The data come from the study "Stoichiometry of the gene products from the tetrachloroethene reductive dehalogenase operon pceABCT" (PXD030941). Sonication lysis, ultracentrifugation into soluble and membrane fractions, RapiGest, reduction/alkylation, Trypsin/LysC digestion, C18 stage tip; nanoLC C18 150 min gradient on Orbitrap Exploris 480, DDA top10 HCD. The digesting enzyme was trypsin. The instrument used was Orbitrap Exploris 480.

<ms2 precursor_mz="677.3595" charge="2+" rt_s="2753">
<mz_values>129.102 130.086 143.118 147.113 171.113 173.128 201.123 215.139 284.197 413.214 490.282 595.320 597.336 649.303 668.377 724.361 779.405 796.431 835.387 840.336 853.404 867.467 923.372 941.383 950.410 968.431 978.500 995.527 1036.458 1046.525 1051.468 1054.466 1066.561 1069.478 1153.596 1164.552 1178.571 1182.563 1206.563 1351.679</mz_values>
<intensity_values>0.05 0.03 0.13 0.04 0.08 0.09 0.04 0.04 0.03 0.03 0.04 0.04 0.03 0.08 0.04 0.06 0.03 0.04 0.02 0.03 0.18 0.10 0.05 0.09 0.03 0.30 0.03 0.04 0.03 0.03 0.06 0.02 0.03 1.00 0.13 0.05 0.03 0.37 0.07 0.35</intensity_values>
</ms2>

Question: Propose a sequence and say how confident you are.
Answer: SISAQAQAALHEK
P(correct): 99%

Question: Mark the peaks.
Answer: {"1153.60": "y11", "867.47": "y8", "173.13": "a2", "129.10": "y1-H2O", "147.11": "y1", "995.53": "y9", "201.12": "b2", "796.43": "y7", "668.38": "y6", "1066.56": "y10", "130.09": "y1-NH3", "413.21": "y3", "978.50": "y9-NH3", "597.34": "y5", "779.41": "y7-NH3"}
Probable co-eluting peptide: GLITDEERYEK (2+, m/z 676.84): b2 171.11, b3 284.20, y4 595.32, y5 724.36, y6 853.40, y7 968.43, y8 1069.48, y9 1182.56, b10 1206.56